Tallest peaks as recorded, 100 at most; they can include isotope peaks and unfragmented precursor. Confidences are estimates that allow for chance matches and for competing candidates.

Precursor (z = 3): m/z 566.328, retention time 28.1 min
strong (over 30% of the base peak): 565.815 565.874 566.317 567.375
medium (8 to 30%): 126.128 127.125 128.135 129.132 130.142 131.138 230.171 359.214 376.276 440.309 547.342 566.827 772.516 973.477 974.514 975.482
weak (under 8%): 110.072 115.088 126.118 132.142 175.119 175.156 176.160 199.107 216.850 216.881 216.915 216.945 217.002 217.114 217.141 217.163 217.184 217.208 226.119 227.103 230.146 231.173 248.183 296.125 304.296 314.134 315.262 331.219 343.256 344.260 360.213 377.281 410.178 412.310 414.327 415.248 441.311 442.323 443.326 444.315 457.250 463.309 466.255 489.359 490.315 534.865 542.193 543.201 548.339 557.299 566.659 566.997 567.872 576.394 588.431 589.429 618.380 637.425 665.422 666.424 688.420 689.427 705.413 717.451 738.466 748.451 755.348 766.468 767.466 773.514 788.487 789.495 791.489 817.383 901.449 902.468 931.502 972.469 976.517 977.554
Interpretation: [TMT6plex]-PIPQTPESAGNK[TMT6plex]
Confidence: 0.99
Also possible: none in contention
PTMs: a TMT 6/10/11-plex tag on the N-terminus and a TMT 6/10/11-plex tag on K12; Formula: C69[13C]8H127N17[15N]2O23; Calculated monoisotopic mass: 1695.9561 Da; Protein match: Nuclear pore complex protein Nup98-Nup96 (Nup98, P49793); Protein positions: 666-677; Measured neutral mass: 1695.962 Da; Residues the ladder does not order: P1-I2, P3-Q4, P6-E7
Matched peaks:
126.12 → reporter ion
126.13 → reporter ion
127.13 → reporter ion
128.14 → reporter ion
129.13 → reporter ion
130.14 → reporter ion
131.14 → reporter ion
132.14 → reporter ion M+1
230.17 → whole tag
231.17 → whole tag M+1
296.13 → PES-H2O internal
314.13 → PES internal
376.28 → y_1
377.28 → y_1 M+1
412.31 → a_2
440.31 → b_2
441.31 → b_2 M+1
457.25 → y_7-H2O^2
466.26 → y_7^2
490.32 → y_2
547.34 → y_3
618.38 → y_4
637.43 → a_4
665.42 → b_4
666.42 → b_4 M+1
705.41 → y_5
748.45 → b_5-H2O
766.47 → b_5
767.47 → b_5 M+1
931.50 → y_7

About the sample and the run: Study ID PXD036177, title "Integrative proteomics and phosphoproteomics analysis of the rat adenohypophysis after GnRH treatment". Sampled organism(s): Rattus norvegicus. Sample details: material: adenohypophysis; multiplexed conditions: negative control and GnRH (gonadorelin) treated. The protease here was trypsin. MS/MS on Q Exactive HF, fragmentation by HCD.